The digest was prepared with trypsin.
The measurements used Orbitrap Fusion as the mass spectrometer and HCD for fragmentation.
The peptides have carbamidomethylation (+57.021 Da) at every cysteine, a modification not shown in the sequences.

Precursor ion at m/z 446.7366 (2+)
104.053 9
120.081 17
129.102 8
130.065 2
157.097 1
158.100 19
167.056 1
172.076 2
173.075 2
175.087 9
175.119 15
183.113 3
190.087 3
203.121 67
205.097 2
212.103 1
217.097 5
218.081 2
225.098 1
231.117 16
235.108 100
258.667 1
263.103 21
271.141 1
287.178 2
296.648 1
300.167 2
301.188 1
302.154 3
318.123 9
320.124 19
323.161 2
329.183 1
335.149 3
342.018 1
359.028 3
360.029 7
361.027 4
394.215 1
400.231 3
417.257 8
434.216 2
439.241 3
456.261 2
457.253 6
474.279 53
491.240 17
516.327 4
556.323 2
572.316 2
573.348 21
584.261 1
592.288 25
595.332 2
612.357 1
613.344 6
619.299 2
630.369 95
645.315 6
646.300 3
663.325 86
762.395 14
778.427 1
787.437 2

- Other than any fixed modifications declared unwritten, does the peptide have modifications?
  Yes, it has a diglycine remnant of ubiquitin on K6.

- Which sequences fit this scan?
  DFGVGK[GG]R - 0.99

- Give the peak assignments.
  120.081 immonium F, 129.102 GV-CO internal, 157.097 GV internal, 175.119 y1, 205.097 FG internal, 235.108 a2, 263.103 b2, 287.178 y4++, 300.167 GK[GG] internal, 320.124 b3, 400.231 y2-NH3, 417.257 y2, 457.253 y3-NH3, 474.279 y3, 556.323 y4-NH3, 573.348 y4, 613.344 y5-NH3, 630.369 y5

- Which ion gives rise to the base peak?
  m/z: 235.108 | Ion: a2 | Description: the first 2 residues (DF), charge 1+, minus CO

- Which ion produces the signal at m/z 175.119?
  The signal at m/z 175.119 corresponds to y1, namely the last residue (R), charge 1+.

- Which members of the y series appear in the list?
  y1, y2, y3, y4 and y5.

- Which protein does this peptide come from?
  Cytochrome P450 2A4 (Cyp2a4, P15392), residues 137 to 143 (not unique: other genes encoding it, 1).